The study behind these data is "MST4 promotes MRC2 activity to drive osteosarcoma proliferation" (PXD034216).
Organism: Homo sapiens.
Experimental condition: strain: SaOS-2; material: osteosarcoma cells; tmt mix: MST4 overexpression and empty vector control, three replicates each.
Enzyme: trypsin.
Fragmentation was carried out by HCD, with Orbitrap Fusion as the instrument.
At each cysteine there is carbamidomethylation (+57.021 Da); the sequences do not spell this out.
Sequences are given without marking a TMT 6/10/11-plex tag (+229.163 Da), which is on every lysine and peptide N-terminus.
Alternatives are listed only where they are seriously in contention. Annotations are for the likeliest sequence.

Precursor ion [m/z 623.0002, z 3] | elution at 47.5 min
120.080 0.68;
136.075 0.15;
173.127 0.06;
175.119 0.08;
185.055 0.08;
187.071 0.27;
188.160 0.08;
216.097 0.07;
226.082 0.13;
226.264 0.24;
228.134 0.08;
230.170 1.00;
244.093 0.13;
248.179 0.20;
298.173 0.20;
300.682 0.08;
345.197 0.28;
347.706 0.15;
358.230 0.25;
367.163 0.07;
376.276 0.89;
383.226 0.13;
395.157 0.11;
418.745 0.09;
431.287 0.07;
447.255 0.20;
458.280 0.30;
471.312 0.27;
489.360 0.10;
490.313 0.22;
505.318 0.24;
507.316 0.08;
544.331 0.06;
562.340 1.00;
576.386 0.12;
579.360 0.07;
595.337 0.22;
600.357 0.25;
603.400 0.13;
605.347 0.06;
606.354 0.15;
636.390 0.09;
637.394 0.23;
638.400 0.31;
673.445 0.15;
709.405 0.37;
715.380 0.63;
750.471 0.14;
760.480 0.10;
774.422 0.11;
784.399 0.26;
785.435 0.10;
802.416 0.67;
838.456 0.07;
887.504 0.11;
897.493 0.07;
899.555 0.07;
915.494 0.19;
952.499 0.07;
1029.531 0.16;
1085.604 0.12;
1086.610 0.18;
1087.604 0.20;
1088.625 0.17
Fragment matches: 376.276 -> y1 +K, 505.318 -> y2 +E, 562.340 -> y3 +G, 709.405 -> y4 +F, 838.456 -> y5 +E, 952.499 -> y6 +N, 358.230 -> b1 +Q, 471.312 -> b2 +L, 600.357 -> b3 +E, 715.380 -> b4 +N(+0.98), 802.416 -> b5 +S, 915.494 -> b6 +L, 1029.531 -> b7 +N, 544.331 -> y3-H2O, 784.399 -> b5-H2O, 897.493 -> b6-H2O, 774.422 -> a5, 887.504 -> a6, 187.071 -> int GE, 216.097 -> int NE-CO, 226.082 -> int NE-H2O, 228.134 -> int LN, 244.093 -> int NE, 120.080 -> imm. F, 230.170 -> tag ion
Ranking:
  QLEN(+0.98)SLNEFGEK	99%
Mods: deamidation on N4
Monoisotopic mass: 1865.9777 Da
Error: +0.6 ppm
Explained intensity: 59%
Bond coverage: 11 of 11
Protein match: Threonine--tRNA ligase 1, cytoplasmic (TARS1, P26639)
Residues the ladder does not order: none